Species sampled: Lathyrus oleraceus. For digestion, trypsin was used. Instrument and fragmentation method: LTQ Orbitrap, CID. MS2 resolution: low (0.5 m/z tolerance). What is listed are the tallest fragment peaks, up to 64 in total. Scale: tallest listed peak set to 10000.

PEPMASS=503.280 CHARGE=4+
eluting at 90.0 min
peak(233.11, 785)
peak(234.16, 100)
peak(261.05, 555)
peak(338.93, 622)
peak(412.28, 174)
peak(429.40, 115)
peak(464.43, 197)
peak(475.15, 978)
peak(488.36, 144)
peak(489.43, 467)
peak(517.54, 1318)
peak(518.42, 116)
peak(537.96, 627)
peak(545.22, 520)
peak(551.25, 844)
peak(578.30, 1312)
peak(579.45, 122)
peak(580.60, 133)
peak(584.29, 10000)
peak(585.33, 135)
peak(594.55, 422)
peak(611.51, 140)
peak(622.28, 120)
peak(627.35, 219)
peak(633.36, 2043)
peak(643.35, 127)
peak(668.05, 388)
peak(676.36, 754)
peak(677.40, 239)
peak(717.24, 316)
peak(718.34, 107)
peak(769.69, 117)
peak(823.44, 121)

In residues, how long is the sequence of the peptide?
Its length is 16 residues.

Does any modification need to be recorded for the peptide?
No reportable modification.

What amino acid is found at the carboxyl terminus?
K, that is, lysine.

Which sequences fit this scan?
1. LFVLDHHDPLFPYLRK (99%)

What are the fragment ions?
676.36 (y5), 338.93 (y5^2), 517.54 (y8^2), 475.15 (y11^3), 551.25 (y13^3), 584.29 (y14^3), 633.36 (y15^3), 261.05 (b2), 489.43 (b8^2), 537.96 (b9^2), 594.55 (b10^2), 668.05 (b11^2), 233.11 (a2), 677.40 (y5+i)

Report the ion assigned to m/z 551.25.
At m/z 551.25 the ion is y13^3, which denotes the last 13 residues (LDHHDPLFPYLRK), charge 3+.

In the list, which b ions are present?
b2, b8, b9, b10 and b11.